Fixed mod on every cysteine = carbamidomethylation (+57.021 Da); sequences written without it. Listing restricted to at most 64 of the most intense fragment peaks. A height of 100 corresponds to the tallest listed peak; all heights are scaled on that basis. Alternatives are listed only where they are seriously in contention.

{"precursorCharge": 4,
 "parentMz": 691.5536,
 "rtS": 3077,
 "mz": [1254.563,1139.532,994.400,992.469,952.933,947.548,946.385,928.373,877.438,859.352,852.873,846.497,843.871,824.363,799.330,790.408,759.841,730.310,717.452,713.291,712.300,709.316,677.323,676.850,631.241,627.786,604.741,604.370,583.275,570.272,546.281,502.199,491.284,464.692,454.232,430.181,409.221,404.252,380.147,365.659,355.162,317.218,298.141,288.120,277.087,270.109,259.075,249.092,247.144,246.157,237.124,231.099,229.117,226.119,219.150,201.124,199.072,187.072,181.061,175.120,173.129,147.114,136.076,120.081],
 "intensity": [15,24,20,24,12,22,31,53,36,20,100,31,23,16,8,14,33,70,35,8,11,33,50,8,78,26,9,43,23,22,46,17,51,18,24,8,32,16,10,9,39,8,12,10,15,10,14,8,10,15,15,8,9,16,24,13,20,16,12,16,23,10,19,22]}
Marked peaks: 175.12 y1, 246.16 y2, 409.22 y3, 546.28 y4, 677.32 y5, 790.41 y6, 877.44 y7, 992.47 y8, 1139.53 y9, 570.27 y9^2, 1254.56 y10, 627.79 y10^2, 709.32 y11^2, 759.84 y12^2, 824.36 y13^2, 852.87 y14^2, 952.93 y16^2, 277.09 b2, 502.20 b4, 631.24 b5, 730.31 b6, 859.35 b7, 946.39 b8, 843.87 y14-H2O^2, 259.08 b2-H2O, 712.30 b6-H2O, 713.29 b6-NH3, 928.37 b8-H2O, 249.09 a2, 173.13 internal-SL-CO, 187.07 internal-GE, 201.12 internal-SL, 226.12 internal-PQ, 229.12 internal-EV, 231.10 internal-ET, 270.11 internal-GET-H2O, 288.12 internal-GET, 355.16 internal-EPQ, 380.15 internal-TYD, 454.23 internal-PQEV, 583.28 internal-PQEVE, 120.08 immonium F, 136.08 immonium Y
Peptide call: M[Oxidation]EPQEVESLGETYDFDSIMHYAR (0.99)
Formula: C119H175N29O43S2; Calculated monoisotopic mass: 2762.1840 Da; Cleavages seen: 20 of 22; Protein: Bone morphogenetic protein 1 (BMP1, P13497); Protein positions: 252-274; Protein's organism: Homo sapiens; Residues whose order the peaks leave open: M1-E2, P3-Q4

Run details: The sample is from Homo sapiens. The protease here was trypsin. Fragmented by HCD.